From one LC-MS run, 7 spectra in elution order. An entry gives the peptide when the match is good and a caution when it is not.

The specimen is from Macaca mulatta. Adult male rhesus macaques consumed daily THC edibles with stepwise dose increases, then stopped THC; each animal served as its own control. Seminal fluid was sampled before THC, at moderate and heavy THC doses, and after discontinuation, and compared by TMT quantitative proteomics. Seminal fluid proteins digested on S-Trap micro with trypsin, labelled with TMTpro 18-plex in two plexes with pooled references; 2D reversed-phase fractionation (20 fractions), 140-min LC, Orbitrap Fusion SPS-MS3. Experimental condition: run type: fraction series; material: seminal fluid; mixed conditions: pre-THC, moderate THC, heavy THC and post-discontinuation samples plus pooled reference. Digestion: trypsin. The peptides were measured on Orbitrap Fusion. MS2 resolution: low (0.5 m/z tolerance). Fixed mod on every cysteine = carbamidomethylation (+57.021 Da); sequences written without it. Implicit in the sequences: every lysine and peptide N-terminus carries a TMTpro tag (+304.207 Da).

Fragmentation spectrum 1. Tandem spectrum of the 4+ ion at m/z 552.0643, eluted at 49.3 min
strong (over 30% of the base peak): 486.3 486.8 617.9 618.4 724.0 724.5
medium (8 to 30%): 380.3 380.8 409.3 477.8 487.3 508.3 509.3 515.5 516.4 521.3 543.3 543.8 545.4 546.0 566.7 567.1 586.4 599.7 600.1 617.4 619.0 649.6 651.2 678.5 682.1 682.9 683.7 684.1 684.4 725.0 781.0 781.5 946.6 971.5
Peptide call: none found
Measured neutral mass: 2204.228 Da

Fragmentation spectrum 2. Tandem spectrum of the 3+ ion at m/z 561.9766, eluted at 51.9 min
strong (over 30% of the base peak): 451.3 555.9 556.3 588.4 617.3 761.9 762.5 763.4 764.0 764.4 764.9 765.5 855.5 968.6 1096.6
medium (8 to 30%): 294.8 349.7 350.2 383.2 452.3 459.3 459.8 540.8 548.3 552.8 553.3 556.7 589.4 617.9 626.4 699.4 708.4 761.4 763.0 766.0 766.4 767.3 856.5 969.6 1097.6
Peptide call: no reliable match
Measured neutral mass: 1682.908 Da

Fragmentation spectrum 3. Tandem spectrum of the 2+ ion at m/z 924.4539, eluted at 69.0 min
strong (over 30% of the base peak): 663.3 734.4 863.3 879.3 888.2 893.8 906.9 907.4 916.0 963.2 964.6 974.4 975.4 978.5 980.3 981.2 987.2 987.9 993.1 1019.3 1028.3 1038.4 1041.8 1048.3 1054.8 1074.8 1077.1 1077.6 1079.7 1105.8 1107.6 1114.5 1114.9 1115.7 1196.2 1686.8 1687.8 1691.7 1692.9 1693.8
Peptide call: none found
Measured neutral mass: 1846.893 Da

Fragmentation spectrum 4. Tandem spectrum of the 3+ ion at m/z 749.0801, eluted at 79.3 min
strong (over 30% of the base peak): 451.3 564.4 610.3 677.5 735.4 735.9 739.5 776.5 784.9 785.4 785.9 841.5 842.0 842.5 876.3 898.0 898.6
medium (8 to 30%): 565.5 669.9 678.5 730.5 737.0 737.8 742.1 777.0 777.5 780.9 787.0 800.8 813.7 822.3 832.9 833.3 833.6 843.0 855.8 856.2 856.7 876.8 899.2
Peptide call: TSESLCQNNMVILK (0.90)
Theoretical neutral mass: 2244.2103 Da
Precursor mass error: +3.6 ppm
Species: Macaca mulatta
Measured neutral mass: 2244.218 Da
Residues the ladder does not order: T1-L5, C6-N9
Peak labels: 451.3: y1, 564.4: y2, 565.5: y2 M+1, 669.9: b9^2, 677.5: y3, 678.5: y3 M+1, 735.4: b10^2, 776.5: y4, 784.9: b11^2, 822.3: b5, 841.5: b12^2, 898.0: b13^2

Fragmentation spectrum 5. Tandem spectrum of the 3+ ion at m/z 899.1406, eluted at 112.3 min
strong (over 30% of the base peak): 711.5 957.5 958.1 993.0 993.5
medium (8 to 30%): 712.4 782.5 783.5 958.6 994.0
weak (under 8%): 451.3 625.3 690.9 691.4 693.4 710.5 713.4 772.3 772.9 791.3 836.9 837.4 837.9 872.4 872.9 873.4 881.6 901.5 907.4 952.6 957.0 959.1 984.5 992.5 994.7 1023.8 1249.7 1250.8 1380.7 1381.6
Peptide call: ADAMTLDGGLMYEAGLAPYK (0.99)
Theoretical neutral mass: 2694.3894 Da
Precursor mass error: +3.9 ppm
Measured neutral mass: 2694.400 Da
Residues the ladder does not order: A1-L6, D7-L10, Y12-E13, G15-L16, P18-Y19
Peak labels: 451.3: y1, 625.3: b10^2, 690.9: b11^2, 711.5: y3, 712.4: y3 M+1, 782.5: y4, 783.5: y4 M+1, 836.9: b13^2, 872.4: b14^2, 907.4: b6, 952.6: y6, 957.5: b16^2, 993.0: b17^2, 1249.7: b10, 1250.8: b10 M+1, 1380.7: b11, 1381.6: b11 M+1

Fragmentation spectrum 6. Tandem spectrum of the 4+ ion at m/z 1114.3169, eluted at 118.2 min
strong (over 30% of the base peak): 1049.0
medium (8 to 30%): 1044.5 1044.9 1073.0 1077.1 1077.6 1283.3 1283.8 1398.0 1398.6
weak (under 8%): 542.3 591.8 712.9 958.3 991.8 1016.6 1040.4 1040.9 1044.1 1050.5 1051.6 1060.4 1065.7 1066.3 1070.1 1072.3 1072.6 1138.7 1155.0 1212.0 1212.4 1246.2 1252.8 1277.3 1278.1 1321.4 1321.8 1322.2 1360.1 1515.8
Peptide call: unknown
Measured neutral mass: 4453.238 Da

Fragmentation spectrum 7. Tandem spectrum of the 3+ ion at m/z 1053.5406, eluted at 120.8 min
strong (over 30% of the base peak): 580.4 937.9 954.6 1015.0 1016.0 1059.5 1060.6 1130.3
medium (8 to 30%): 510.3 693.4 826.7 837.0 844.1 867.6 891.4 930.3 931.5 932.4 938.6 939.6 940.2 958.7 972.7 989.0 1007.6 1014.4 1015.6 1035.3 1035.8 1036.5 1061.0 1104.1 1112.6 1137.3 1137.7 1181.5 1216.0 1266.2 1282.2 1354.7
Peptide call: unidentified
Measured neutral mass: 3157.600 Da